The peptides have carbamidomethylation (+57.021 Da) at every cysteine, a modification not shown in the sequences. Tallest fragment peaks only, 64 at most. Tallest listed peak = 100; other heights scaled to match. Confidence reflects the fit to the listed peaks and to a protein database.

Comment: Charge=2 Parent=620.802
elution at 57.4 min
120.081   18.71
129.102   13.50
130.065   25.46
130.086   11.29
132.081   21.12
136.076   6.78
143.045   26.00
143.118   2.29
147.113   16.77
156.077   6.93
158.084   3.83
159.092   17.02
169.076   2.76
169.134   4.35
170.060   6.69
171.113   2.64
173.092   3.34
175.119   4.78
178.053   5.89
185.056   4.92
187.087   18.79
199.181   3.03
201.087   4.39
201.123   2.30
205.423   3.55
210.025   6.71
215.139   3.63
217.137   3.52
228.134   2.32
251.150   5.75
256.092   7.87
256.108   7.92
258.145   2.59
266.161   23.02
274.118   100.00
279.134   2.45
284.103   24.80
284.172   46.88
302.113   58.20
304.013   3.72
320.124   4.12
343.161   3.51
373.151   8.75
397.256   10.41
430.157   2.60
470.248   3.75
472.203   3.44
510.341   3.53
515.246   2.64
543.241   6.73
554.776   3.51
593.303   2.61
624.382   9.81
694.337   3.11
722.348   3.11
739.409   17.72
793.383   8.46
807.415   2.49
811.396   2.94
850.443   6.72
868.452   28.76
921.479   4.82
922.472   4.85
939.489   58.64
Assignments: 147.113 is y1, 284.172 is y2, 397.256 is y3, 510.341 is y4, 624.382 is y5, 739.409 is y6, 868.452 is y7, 939.489 is y8, 470.248 is y8^2, 302.113 is b2, 373.151 is b3, 129.102 is y1-18, 130.086 is y1-17, 266.161 is y2-18, 850.443 is y7-18, 921.479 is y8-18, 554.776 is y9-17^2, 284.103 is b2-18, 274.118 is a2, 173.092 is int(AE-28), 201.087 is int(AE), 228.134 is int(NL), 251.150 is int(IH), 343.161 is int(DNL), 430.157 is int(AEDN), 472.203 is int(EDNL), 159.092 is Imm-W
Peptide: DWAEDNLIHK, probability 99%
Modifications: none
Elemental formula: C55H81N15O18
Explained intensity: 66%
Backbone bonds with an ion: 8 of 9
Source protein: NACHT, LRR and PYD domains-containing protein 2 (NLRP2, Q9NX02)
Species: Homo sapiens
Cleavage: one end was not made by the enzyme
Residues the ladder does not order: D1-W2

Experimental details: The sample under study is from Homo sapiens. Single-cell label-free proteomics compared human oocytes at the germinal vesicle (immature) stage with metaphase II oocytes matured in vitro or in vivo, to describe protein changes during maturation and heterogeneity of in vitro matured oocytes. Several oocytes were often taken from the same donor. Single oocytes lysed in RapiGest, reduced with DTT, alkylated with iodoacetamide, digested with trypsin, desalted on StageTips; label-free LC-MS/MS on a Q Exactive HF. The proteins were cleaved with trypsin. Peptides were fragmented with HCD and the spectra were recorded on Q Exactive HF.